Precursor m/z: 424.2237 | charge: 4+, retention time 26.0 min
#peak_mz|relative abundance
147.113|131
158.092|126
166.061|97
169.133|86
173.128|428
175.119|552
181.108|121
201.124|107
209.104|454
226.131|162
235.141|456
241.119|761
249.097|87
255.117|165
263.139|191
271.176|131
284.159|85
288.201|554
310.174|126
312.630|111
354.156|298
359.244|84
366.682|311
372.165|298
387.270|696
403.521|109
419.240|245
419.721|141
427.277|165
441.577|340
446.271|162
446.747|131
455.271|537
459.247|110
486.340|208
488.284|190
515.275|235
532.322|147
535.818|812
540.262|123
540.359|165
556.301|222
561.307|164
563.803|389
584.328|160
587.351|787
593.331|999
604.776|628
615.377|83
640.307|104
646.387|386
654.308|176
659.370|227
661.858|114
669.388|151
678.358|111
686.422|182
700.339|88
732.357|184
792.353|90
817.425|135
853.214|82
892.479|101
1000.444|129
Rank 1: HAYHDGRLEEVVLR (99%)
Modifications: none
Elemental formula: C74H116N24O22
Intensity explained: 46%
Bonds covered: 9 of 13
Observed mass: 1692.866 Da
Residues whose order the peaks leave open: H1-A2, G6-E9
Interpreted peaks:
158.092 → y1-NH3
175.119 → y1
181.108 → a2
209.104 → b2
255.117 → b4(2+)
271.176 → y2-NH3
288.201 → y2
312.630 → b5(2+)
354.156 → b3-H2O
372.165 → b3
387.270 → y3
403.521 → b10(3+)
419.721 → precursor-H2O(4+)
441.577 → y11(3+)
486.340 → y4
535.818 → y9(2+)
540.262 → b9(2+)
584.328 → y10-H2O(2+)
593.331 → y10(2+)
604.776 → b10(2+)
615.377 → y5
654.308 → b11(2+)
661.858 → y11(2+)

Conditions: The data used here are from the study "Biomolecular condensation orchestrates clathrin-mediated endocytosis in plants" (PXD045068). Source species: Arabidopsis thaliana. Sample conditions: strain: PSB-D; material: cell suspension culture. The proteins were cleaved with trypsin. Spectra from Q Exactive.